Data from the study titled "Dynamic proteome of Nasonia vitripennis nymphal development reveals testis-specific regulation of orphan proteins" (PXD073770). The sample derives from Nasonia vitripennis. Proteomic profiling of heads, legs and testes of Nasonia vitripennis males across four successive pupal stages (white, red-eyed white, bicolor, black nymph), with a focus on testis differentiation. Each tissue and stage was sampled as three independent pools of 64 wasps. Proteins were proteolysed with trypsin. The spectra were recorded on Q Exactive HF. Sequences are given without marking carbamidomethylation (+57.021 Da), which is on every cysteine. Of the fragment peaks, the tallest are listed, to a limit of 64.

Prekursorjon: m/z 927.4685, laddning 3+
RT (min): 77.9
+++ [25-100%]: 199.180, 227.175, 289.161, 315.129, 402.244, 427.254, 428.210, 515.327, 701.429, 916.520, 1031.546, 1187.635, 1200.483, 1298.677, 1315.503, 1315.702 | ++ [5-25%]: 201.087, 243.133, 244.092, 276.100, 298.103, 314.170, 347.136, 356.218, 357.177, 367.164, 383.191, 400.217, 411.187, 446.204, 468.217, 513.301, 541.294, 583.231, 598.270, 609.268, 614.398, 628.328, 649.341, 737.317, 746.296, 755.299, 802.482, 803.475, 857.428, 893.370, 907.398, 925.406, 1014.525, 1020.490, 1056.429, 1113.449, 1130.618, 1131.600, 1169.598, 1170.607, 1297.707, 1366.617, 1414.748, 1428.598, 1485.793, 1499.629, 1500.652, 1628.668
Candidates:
1. ANEILSTQYGAM[Oxidation]AVQGVDNTSVLINR (98%)
Mass error: +0.9 ppm
Measured neutral mass: 2779.384 Da
Assigned peaks: 289.161 (y2); 402.244 (y3); 515.327 (y4); 614.398 (y5); 701.429 (y6); 802.482 (y7); 916.520 (y8); 1031.546 (y9); 1130.618 (y10); 1187.635 (y11); 1315.702 (y12); 1414.748 (y13); 1485.793 (y14); 315.129 (b3); 428.210 (b4); 541.294 (b5); 628.328 (b6); 857.428 (b8); 1020.490 (b9); 1366.617 (b13); 1014.525 (y9-NH3); 1170.607 (y11-NH3); 1297.707 (y12-H2O); 1298.677 (y12-NH3); 649.341 (y12-H2O^2); 298.103 (b3-NH3); 411.187 (b4-NH3); 400.217 (a4); 513.301 (a5); 199.180 (internal IL-CO); 227.175 (internal IL); 243.133 (internal EI); 244.092 (internal NE); 276.100 (internal GAM[Oxidation]); 347.136 (internal GAM[Oxidation]A); 356.218 (internal EIL); 357.177 (internal NEI); 446.204 (internal M[Oxidation]AVQ)